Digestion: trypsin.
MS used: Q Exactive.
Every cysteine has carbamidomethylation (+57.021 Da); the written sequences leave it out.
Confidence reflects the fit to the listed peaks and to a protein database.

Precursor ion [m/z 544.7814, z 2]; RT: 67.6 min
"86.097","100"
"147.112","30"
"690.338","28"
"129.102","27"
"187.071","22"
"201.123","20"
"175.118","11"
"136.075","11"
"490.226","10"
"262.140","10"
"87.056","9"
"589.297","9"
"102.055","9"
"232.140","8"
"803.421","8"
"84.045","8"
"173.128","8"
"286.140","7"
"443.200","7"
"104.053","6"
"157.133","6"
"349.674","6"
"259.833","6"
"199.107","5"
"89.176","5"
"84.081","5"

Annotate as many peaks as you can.
84.045 Imm-E-H2O
86.097 Imm-L/I
102.055 a1
173.128 int(TV-CO)
175.118 y1
187.071 b2
201.123 int(TV)
232.140 y2
286.140 b3
490.226 y4
589.297 y5
690.338 y6
803.421 y7

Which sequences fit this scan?
EGVITVEEGR (almost certain)

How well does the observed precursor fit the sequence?
The calculated value is m/z 544.7828, and the resulting error is -2.5 ppm.

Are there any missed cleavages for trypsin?
It has none.

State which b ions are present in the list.
b2 and b3.

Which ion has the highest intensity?
The peak at m/z 86.097 is assigned to Imm-L/I, which represents the immonium ion of leucine or isoleucine.